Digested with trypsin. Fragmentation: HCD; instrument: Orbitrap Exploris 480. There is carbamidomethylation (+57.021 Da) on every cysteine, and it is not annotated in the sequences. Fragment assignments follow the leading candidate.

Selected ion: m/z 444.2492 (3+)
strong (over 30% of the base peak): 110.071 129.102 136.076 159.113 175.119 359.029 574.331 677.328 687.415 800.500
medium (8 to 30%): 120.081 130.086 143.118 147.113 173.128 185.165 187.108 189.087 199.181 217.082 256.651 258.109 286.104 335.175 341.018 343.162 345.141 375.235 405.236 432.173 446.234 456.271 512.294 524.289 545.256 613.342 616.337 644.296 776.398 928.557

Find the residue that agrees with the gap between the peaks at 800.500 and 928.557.
The match is glutamine (Q): gap 128.057, residue mass 128.059.

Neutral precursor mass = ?
The calculation (m/z − 1.00728) × 3 returns 1329.726 Da.

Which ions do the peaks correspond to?
147.113: y1, 574.331: y5, 687.415: y6, 800.500: y7, 928.557: y8, 616.337: y11++, 187.108: b2, 129.102: y1-H2O, 130.086: y1-NH3, 456.271: y8-NH3++, 159.113: a2, 189.087: int. SE-CO, 217.082: int. SE, 258.109: int. EQ, 345.141: int. SEQ, 432.173: int. SSEQ

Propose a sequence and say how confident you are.
VSSEQLIEAARK
Posterior probability: 0.99

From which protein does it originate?
Methionine synthase (metH, A0A857DLU9), residues 754 to 765.

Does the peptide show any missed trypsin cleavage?
1, after R11.

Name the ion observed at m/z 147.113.
The m/z 147.113 peak is y1, meaning the last residue (K), charge 1+.

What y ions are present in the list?
y1, y5, y6, y7, y8 and y11.